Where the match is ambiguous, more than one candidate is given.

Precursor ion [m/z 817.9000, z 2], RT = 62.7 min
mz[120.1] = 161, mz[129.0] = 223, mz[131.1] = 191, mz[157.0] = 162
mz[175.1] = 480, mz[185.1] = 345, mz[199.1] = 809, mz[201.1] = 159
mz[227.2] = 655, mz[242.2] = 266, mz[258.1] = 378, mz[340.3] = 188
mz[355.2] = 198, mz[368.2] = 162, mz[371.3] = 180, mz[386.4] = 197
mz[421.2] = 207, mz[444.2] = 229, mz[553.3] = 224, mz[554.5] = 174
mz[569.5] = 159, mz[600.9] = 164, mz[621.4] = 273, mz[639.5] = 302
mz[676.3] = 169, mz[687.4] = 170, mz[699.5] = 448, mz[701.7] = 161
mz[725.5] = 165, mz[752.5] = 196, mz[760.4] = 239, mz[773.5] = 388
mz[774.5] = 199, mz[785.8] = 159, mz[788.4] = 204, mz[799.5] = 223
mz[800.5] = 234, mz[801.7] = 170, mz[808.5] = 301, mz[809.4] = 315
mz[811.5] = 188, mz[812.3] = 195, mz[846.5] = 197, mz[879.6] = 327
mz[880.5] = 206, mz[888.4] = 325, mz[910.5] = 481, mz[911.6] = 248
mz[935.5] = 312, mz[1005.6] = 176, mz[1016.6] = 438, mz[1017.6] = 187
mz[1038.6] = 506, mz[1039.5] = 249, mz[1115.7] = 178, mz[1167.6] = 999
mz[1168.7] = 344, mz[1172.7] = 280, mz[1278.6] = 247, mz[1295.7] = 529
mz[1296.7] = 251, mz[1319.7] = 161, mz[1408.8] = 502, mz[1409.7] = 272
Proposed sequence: LILQEQC[Carbamidomethyl]ESLMDR (0.99)
Modifications: carbamidomethylation on C7; Molecular formula: C67H115N19O24S2; Precursor error: +3.1 ppm; Matched intensity: 39%; Bonds covered: 8 of 12; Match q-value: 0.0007; Source protein: PH domain-containing protein (TGME49_208340, S8GKP6); Location: 670-682; Species: Toxoplasma gondii; Order taken from the database: C7-E8, S9-L10, M11-D12
Peaks accounted for:
y1 175.1
b2 227.2
b3 340.3
y3 421.2
a5 569.5
y5 621.4
b6 725.5
prec-H2O^2 808.5
y7 910.5
y7 13C 911.6
y8 1038.6
y8 13C 1039.5
y9 1167.6
y9 13C 1168.7
y10-NH3 1278.6
y10 1295.7
y10 13C 1296.7
y11 1408.8
y11 13C 1409.7

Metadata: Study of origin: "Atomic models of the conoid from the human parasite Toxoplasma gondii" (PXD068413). Biological source: Toxoplasma gondii. Proteolysis: trypsin. The measurements were made on Orbitrap Eclipse. MS2 resolution: low (0.5 m/z tolerance).